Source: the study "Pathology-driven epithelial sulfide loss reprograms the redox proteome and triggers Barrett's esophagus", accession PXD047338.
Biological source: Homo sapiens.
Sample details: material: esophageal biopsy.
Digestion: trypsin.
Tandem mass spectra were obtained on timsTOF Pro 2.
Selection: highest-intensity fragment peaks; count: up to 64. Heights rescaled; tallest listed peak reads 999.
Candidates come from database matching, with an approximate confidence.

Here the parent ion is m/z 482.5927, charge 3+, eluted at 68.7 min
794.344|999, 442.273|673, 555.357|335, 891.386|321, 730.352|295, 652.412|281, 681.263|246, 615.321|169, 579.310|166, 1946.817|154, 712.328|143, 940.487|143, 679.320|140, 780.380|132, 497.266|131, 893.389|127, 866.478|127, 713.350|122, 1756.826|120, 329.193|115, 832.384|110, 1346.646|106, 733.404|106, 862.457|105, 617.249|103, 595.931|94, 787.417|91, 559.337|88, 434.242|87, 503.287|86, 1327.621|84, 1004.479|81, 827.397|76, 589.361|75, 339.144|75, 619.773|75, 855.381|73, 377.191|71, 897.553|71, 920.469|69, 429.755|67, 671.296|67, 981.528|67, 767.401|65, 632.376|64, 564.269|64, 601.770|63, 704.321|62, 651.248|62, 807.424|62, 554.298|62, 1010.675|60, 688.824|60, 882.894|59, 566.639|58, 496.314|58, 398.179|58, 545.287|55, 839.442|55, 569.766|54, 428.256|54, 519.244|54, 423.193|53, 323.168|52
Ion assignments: 794.344 = b6, 442.273 = y4, 555.357 = y5, 891.386 = b7, 652.412 = y6, 615.321 = b5-CH4SO, 940.487 = b8-CH4SO, 679.320 = b5, 329.193 = y3, 1004.479 = b8, 827.397 = b7-CH4SO
Match: LM[Oxidation]RFDDPLLGPR
ID confidence: good, 90%
Mods: oxidation on M2
Elemental formula: C64H104N18O18S
Explained intensity: 41%
Backbone bonds with an ion: 5 of 11
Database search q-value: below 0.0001
From protein: Leucine--tRNA ligase, cytoplasmic (LARS1, Q9P2J5)
Residues: 1115-1126